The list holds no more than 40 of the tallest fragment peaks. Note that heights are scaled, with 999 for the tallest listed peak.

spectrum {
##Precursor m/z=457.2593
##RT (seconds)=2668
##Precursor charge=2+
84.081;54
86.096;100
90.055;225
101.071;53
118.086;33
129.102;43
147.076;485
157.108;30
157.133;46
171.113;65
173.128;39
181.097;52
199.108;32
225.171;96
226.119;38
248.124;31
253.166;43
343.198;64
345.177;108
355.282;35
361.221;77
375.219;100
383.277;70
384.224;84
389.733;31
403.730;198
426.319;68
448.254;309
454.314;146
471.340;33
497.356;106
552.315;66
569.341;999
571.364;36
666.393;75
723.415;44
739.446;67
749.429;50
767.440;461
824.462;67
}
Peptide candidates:
#1 RLLADPTGA	99%
Chemical formula: C39H68N12O13; Theoretical neutral mass: 912.5029 Da; Precursor error: +1.3 ppm; Intensity explained: 83%; Cleavages seen: 6 of 8; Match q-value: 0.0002; Source protein: Peroxiredoxin-5, mitochondrial (PRDX5, P30044); Location: 148-156; Species: Homo sapiens; Neutral mass: 912.504 Da; Order not shown by the fragments: R1-L3
Peak assignments: [(86.10, "Imm-L/I"), (90.06, "y1"), (147.08, "y2"), (171.11, "int PT-CO"), (181.10, "int PT-H2O"), (199.11, "int PT"), (248.12, "y3"), (253.17, "b2-NH3"), (345.18, "y4"), (355.28, "a3"), (375.22, "b7-H2O²⁺"), (383.28, "b3"), (384.22, "b7²⁺"), (403.73, "b8-H2O²⁺"), (426.32, "a4"), (448.25, "prec-H2O²⁺"), (454.31, "b4"), (552.32, "b5-NH3"), (569.34, "b5"), (666.39, "b6"), (739.45, "a7"), (749.43, "b7-H2O"), (767.44, "b7"), (824.46, "b8")]

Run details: Sample: Homo sapiens. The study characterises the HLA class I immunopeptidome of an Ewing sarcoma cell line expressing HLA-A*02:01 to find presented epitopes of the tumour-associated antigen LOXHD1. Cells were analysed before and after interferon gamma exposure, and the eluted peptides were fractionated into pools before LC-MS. The sample: run type: fraction series; strain: SK-N-MC expressing HLA-A*02:01; material: cells; health: Ewing sarcoma; treatment: interferon gamma; dose: 100 IU/mL; time: 24 h; extract: HLA class I peptides (bb7.2 immunoprecipitation); fraction: 4. No protease was used to prepare these peptides. Precursors were fragmented using HCD; instrument: Orbitrap Fusion.